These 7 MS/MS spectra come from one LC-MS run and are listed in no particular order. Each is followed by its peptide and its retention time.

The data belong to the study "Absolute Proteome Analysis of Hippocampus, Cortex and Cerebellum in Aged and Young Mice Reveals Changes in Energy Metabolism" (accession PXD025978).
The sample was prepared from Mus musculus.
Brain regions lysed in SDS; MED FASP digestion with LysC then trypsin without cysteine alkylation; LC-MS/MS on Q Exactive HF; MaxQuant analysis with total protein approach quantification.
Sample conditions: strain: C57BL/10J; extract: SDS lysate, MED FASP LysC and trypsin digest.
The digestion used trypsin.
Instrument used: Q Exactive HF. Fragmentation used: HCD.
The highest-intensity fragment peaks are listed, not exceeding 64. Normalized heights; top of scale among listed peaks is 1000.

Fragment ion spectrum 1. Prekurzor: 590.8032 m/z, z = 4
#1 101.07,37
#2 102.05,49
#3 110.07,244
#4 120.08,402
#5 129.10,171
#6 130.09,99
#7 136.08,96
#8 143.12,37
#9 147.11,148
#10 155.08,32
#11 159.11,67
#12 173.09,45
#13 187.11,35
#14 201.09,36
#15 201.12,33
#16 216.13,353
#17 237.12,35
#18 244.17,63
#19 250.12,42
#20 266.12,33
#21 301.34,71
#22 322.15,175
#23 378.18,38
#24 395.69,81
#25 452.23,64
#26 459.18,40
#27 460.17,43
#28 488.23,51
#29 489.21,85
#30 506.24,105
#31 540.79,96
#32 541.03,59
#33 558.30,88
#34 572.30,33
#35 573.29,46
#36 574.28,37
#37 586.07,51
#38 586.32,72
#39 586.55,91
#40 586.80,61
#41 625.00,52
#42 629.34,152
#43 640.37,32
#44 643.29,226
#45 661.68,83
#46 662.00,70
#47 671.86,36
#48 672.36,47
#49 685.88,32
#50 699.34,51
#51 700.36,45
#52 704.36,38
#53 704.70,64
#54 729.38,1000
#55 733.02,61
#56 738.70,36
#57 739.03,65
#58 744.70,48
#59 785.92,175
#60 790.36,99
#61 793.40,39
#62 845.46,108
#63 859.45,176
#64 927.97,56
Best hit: AEVRLQFRDVAGDIFHQQCK
Match confidence: almost certain, 99%
Next best: n/a
Annotated peaks: {"101.07": "Imm-Q", "102.05": "Imm-E", "110.07": "Imm-H", "120.08": "Imm-F", "129.10": "y(1)-H2O", "130.09": "y(1)-NH3", "147.11": "y(1)", "173.09": "a(2)", "201.09": "b(2)", "250.12": "y(2)", "266.12": "int. HQ", "322.15": "y(5)++", "378.18": "y(3)", "395.69": "y(6)++", "452.23": "y(7)++", "488.23": "y(4)-H2O", "489.21": "y(4)-NH3", "506.24": "y(4)", "540.79": "y(18)++++", "541.03": "y(18)++++ iso1", "558.30": "b(9)++", "586.55": "precursor-NH3++++", "586.80": "precursor-NH3++++ iso1", "643.29": "y(5)", "661.68": "b(17)+++", "671.86": "b(12)++", "672.36": "b(12)++ iso1", "704.36": "b(18)+++", "729.38": "b(13)++", "738.70": "b(19)+++", "739.03": "b(19)+++ iso1", "785.92": "b(14)++", "790.36": "y(6)", "859.45": "b(15)++", "927.97": "b(16)++"}
Retention time: 77.4 min

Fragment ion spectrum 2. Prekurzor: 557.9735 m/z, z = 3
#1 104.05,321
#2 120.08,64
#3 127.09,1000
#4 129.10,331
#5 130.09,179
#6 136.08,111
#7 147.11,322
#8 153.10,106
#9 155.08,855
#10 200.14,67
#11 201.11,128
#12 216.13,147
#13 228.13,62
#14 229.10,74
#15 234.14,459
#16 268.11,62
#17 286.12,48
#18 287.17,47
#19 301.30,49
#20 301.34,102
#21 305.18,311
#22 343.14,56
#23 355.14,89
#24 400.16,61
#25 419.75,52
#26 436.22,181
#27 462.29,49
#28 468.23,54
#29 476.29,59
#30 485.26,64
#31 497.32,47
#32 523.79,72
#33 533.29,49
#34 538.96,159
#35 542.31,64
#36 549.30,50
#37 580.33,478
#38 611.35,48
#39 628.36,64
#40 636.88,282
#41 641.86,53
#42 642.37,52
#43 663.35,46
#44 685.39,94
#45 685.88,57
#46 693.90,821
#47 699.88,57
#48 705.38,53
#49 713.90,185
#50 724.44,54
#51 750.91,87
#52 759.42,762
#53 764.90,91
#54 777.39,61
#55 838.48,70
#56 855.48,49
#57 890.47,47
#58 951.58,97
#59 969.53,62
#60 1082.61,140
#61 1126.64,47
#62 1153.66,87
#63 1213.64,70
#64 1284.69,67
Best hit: GPMNILRLNNLMASK
Match confidence: almost certain, 99%
Next best: n/a
Annotated peaks: {"104.05": "Imm-M", "127.09": "a(2)", "129.10": "y(1)-H2O", "130.09": "y(1)-NH3", "147.11": "y(1)", "155.08": "b(2)", "200.14": "int. NI-CO", "201.11": "int. PM-CO", "216.13": "y(2)-H2O", "228.13": "int. NI", "229.10": "int. PM", "234.14": "y(2)", "268.11": "b(3)-H2O", "286.12": "b(3)", "287.17": "y(3)-H2O", "305.18": "y(3)", "343.14": "int. PMN", "400.16": "b(4)", "436.22": "y(4)", "497.32": "int. NILR", "523.79": "y(9)++", "538.96": "y(14)+++", "580.33": "y(10)++", "628.36": "y(11)-NH3++", "636.88": "y(11)++", "663.35": "y(6)", "693.90": "y(12)++", "750.91": "y(13)-NH3++", "759.42": "y(13)++", "777.39": "y(7)", "890.47": "y(8)"}
Retention time: 87.7 min

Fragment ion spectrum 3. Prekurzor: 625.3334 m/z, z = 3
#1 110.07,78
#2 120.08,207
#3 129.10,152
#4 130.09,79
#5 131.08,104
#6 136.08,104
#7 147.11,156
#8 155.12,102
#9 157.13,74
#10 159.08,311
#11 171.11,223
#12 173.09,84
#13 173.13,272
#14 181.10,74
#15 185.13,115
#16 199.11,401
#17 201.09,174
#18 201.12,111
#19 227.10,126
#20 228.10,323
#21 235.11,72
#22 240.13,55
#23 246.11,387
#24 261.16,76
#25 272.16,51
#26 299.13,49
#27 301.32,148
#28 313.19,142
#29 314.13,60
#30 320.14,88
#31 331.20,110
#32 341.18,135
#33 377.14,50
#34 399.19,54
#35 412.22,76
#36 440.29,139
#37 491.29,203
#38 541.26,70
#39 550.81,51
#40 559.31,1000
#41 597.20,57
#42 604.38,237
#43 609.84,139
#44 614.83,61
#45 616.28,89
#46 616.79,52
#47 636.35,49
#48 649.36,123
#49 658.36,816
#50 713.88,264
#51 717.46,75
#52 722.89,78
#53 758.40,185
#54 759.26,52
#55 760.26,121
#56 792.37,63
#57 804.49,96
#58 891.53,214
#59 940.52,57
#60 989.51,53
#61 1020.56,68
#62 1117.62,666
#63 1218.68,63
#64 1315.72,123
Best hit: TGSIAEPTPESSILSTRK
Match confidence: almost certain, 99%
Next best: n/a
Annotated peaks: {"129.10": "y(1)-H2O", "130.09": "y(1)-NH3", "131.08": "a(2)", "147.11": "y(1)", "157.13": "int. IA-CO", "159.08": "b(2)", "171.11": "int. PT-CO", "173.09": "int. AE-CO", "173.13": "int. SI-CO", "181.10": "int. PT-H2O", "185.13": "int. IA", "199.11": "int. PT", "201.09": "int. AE", "201.12": "int. SI", "227.10": "int. EP", "228.10": "b(3)-H2O", "246.11": "b(3)", "272.16": "int. SIA", "314.13": "int. PES", "341.18": "b(4)-H2O", "399.19": "int. AEPT", "412.22": "b(5)-H2O", "491.29": "y(4)", "541.26": "b(6)-H2O", "559.31": "y(10)++", "604.38": "y(5)", "609.84": "y(11)++", "649.36": "y(12)-H2O++", "658.36": "y(12)++", "713.88": "y(13)-H2O++", "717.46": "y(6)", "722.89": "y(13)++", "758.40": "y(14)++", "804.49": "y(7)", "891.53": "y(8)", "1020.56": "y(9)", "1117.62": "y(10)", "1218.68": "y(11)", "1315.72": "y(12)"}
Retention time: 57.0 min

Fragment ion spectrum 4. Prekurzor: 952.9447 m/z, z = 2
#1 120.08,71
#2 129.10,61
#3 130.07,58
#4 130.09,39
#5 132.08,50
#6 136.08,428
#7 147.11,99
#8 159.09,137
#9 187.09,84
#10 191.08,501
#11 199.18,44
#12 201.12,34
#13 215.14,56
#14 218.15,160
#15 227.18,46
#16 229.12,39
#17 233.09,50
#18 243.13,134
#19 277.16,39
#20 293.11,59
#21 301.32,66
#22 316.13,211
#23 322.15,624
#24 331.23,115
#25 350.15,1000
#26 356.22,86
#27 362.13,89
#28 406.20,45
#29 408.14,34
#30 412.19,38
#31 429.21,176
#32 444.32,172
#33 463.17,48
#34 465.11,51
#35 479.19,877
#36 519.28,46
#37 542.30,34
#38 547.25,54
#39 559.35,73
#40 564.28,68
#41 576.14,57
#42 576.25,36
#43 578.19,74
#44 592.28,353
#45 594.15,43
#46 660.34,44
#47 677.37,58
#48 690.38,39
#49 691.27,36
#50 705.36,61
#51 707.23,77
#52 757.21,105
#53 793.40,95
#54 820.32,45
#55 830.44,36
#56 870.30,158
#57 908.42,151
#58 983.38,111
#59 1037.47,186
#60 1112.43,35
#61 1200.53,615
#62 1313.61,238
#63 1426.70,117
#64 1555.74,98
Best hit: YWELIYEDCMDLIAK
Match confidence: almost certain, 99%
Next best: n/a
Annotated peaks: {"129.10": "y(1)-H2O", "130.09": "y(1)-NH3", "136.08": "Imm-Y", "147.11": "y(1)", "159.09": "Imm-W", "199.18": "int. LI-CO", "201.12": "y(2)-NH3", "215.14": "int. EL-CO", "218.15": "y(2)", "227.18": "int. LI", "229.12": "int. DL", "243.13": "int. EL", "293.11": "int. YE", "316.13": "int. WE", "322.15": "a(2)", "331.23": "y(3)", "350.15": "b(2)", "356.22": "int. ELI", "406.20": "int. IYE", "408.14": "int. YED", "429.21": "int. WEL", "444.32": "y(4)", "463.17": "int. CMDL", "465.11": "int. DCMD", "479.19": "b(3)", "519.28": "int. ELIY", "542.30": "int. WELI", "559.35": "y(5)", "564.28": "a(4)", "592.28": "b(4)", "677.37": "a(5)", "690.38": "y(6)", "705.36": "b(5)", "793.40": "y(7)", "908.42": "y(8)", "1037.47": "y(9)", "1200.53": "y(10)", "1313.61": "y(11)", "1426.70": "y(12)", "1555.74": "y(13)"}
Retention time: 105.8 min

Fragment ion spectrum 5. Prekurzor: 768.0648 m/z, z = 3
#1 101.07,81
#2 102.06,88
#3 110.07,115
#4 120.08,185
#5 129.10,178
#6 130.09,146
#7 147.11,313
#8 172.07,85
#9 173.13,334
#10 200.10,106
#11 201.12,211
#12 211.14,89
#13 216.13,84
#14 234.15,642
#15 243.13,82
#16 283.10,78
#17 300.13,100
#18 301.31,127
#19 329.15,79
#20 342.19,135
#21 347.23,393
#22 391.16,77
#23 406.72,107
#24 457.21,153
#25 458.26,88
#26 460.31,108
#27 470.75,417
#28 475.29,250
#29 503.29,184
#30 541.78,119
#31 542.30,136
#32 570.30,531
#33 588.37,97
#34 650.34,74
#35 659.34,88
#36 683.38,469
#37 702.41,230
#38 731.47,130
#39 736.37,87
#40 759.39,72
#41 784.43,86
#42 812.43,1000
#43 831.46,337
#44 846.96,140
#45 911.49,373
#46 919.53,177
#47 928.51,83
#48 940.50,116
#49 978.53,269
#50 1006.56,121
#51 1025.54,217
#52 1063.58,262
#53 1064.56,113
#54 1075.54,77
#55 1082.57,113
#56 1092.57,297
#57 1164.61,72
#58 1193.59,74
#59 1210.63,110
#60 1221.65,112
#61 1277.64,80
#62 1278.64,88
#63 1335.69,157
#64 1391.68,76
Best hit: RGDQILEVNGQNFENIQLSK
Match confidence: almost certain, 99%
Next best: n/a
Annotated peaks: {"101.07": "Imm-Q", "102.06": "Imm-E", "120.08": "Imm-F", "129.10": "y(1)-H2O", "130.09": "y(1)-NH3", "147.11": "y(1)", "172.07": "int. NG", "173.13": "int. LS-CO", "201.12": "int. LS", "216.13": "y(2)-H2O", "234.15": "y(2)", "243.13": "int. LE", "300.13": "int. NGQ", "329.15": "b(3)", "342.19": "b(6)++", "347.23": "y(3)", "391.16": "int. NFE", "406.72": "b(7)++", "457.21": "b(4)", "458.26": "y(4)-NH3", "475.29": "y(4)", "541.78": "b(10)++", "570.30": "b(5)", "588.37": "y(5)", "683.38": "b(6)", "702.41": "y(6)", "736.37": "b(13)++", "784.43": "a(7)", "812.43": "b(7)", "831.46": "y(7)", "911.49": "b(8)", "978.53": "y(8)", "1025.54": "b(9)", "1075.54": "y(9)-NH3", "1082.57": "b(10)", "1092.57": "y(9)", "1193.59": "b(11)-NH3", "1210.63": "b(11)", "1277.64": "y(11)", "1278.64": "y(11) iso1"}
Retention time: 79.5 min

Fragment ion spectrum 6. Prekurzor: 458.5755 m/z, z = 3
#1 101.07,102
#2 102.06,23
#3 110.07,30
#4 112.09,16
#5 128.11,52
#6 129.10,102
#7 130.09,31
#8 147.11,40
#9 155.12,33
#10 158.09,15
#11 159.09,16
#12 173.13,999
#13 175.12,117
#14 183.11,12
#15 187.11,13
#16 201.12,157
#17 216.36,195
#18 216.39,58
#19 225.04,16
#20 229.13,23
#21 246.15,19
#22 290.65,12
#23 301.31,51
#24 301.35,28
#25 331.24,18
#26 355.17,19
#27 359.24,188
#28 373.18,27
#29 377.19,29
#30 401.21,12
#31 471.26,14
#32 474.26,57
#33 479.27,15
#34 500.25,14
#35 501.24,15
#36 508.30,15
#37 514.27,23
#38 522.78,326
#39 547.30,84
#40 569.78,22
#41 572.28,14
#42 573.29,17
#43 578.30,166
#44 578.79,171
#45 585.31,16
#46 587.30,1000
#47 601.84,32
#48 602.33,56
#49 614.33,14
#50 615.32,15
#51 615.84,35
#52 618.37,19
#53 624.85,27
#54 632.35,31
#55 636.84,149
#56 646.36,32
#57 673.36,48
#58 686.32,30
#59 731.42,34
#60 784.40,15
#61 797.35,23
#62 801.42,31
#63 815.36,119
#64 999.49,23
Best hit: TVESRQAQDLAR
Match confidence: almost certain, 99%
Next best: n/a
Annotated peaks: {"101.07": "Imm-Q", "102.06": "Imm-E", "112.09": "Imm-R-NH3", "158.09": "y(1)-NH3", "173.13": "a(2)", "175.12": "y(1)", "183.11": "b(2)-H2O", "201.12": "b(2)", "229.13": "y(2)-NH3", "246.15": "y(2)", "355.17": "int. ESR-H2O", "359.24": "y(3)", "373.18": "int. ESR", "474.26": "y(4)", "479.27": "y(8)++", "501.24": "int. ESRQ", "514.27": "y(9)-NH3++", "522.78": "y(9)++", "573.29": "b(5)", "578.30": "y(10)-H2O++", "578.79": "y(10)-NH3++", "587.30": "y(10)++", "602.33": "y(5)", "636.84": "y(11)++", "673.36": "y(6)", "784.40": "y(7)-NH3", "801.42": "y(7)"}
Retention time: 21.6 min

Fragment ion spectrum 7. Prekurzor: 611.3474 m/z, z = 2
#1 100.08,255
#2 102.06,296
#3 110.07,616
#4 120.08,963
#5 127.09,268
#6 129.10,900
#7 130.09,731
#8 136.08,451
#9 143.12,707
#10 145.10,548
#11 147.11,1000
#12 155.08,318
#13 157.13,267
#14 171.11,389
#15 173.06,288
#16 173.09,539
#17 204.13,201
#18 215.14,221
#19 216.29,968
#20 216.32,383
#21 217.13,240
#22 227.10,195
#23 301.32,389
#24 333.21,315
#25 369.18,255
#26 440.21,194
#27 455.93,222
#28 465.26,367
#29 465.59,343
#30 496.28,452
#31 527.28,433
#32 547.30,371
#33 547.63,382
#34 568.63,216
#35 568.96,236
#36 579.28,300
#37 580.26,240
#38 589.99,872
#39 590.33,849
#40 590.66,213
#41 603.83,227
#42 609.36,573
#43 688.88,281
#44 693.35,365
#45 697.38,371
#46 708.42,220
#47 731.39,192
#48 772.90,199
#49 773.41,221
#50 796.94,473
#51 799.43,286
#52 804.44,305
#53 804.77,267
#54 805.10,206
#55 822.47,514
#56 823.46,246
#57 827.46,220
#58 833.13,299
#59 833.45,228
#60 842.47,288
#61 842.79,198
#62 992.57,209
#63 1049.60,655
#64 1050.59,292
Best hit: ATGGLNVLYSVK
Match confidence: almost certain, 99%
Next best: n/a
Annotated peaks: {"129.10": "y(1)-H2O", "130.09": "y(1)-NH3", "136.08": "Imm-Y", "145.10": "a(2)", "147.11": "y(1)", "155.08": "b(2)-H2O", "173.09": "b(2)", "333.21": "y(3)", "496.28": "y(4)", "609.36": "y(5)", "708.42": "y(6)", "822.47": "y(7)", "992.57": "y(9)", "1049.60": "y(10)"}
Retention time: 73.2 min